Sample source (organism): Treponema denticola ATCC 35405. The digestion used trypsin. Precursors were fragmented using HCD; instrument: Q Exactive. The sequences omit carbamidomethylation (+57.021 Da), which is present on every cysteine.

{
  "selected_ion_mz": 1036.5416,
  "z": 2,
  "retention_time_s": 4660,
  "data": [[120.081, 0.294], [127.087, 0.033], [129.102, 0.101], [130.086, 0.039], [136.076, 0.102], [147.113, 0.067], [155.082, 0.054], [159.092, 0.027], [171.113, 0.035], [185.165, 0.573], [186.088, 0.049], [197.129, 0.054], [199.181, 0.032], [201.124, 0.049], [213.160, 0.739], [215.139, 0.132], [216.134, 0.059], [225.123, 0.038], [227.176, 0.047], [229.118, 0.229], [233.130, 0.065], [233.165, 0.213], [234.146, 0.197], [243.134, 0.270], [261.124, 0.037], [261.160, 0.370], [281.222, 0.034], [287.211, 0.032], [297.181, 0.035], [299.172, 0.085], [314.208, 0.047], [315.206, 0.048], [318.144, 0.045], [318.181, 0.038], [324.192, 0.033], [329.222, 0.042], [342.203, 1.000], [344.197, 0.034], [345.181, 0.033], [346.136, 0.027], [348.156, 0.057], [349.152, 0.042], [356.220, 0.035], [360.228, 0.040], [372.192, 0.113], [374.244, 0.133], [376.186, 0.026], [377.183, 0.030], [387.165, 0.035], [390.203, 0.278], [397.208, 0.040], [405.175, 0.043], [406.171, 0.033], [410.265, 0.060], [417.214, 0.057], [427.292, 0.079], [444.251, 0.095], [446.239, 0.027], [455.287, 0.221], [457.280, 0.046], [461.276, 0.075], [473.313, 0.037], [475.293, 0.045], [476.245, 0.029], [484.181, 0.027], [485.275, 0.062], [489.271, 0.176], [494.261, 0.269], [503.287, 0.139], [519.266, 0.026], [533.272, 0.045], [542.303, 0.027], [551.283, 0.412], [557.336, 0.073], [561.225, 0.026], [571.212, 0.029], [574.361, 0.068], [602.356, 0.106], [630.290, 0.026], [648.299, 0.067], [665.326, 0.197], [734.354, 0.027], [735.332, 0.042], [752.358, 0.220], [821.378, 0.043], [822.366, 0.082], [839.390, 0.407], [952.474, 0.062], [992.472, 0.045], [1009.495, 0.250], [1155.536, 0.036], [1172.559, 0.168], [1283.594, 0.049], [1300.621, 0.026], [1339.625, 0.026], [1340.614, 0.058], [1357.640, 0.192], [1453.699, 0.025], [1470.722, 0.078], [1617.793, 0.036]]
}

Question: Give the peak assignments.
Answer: y1 at 147.113, y2 at 234.146, y3 at 397.208, y4 at 494.261, y5 at 551.283, y6 at 665.326, y7 at 752.358, y8 at 839.390, y9 at 952.474, y10 at 1009.495, y11 at 1172.559, y12 at 1300.621, y13 at 1357.640, y14 at 1470.722, y15 at 1617.793, b2 at 213.160, b3 at 342.203, b4 at 455.287, b5 at 602.356, y1-H2O at 129.102, y1-NH3 at 130.086, y2-H2O at 216.134, y5-H2O at 533.272, y6-NH3 at 648.299, y7-H2O at 734.354, y7-NH3 at 735.332, y8-H2O at 821.378, y8-NH3 at 822.366, y10-NH3 at 992.472, y11-NH3 at 1155.536, y12-NH3 at 1283.594, y13-H2O at 1339.625, y13-NH3 at 1340.614, y14-NH3 at 1453.699, b3-H2O at 324.192, a2 at 185.165, a3 at 314.208, a4 at 427.292, a5 at 574.361, internal-GP-CO at 127.087, internal-GP at 155.082, internal-LG at 171.113, internal-GQ at 186.088, internal-IS at 201.124, internal-EL-CO at 215.139, internal-EL-H2O at 225.123, internal-VE at 229.118, internal-PY-CO at 233.130, internal-LF-CO at 233.165, internal-EL at 243.134, internal-PY at 261.124, internal-LF at 261.160, internal-LGQ at 299.172, internal-GPY at 318.144, internal-FLG at 318.181, internal-SSNG at 346.136, internal-PYS at 348.156, internal-GQY at 349.152, internal-ELF-H2O at 372.192, internal-LFL at 374.244, internal-ELF at 390.203, internal-GPYS at 405.175, internal-GQYG at 406.171, internal-FLGQ at 446.239, internal-VELF at 489.271, internal-ELFL at 503.287, F immonium at 120.081, Y immonium at 136.076

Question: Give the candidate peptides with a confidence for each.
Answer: IVELFLGQYGISSNGPYSK
Conf.: very strong
Competing matches: none in contention

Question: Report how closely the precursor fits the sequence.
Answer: The calculated value is m/z 1036.5386, and the resulting error is +2.9 ppm.

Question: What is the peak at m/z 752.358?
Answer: The m/z 752.358 peak is y7, meaning the last 7 residues (SNGPYSK), charge 1+.

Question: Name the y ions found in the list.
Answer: y1, y2, y3, y4, y5, y6, y7, y8, y9, y10, y11, y12, y13, y14 and y15.

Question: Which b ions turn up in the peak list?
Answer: b2, b3, b4 and b5.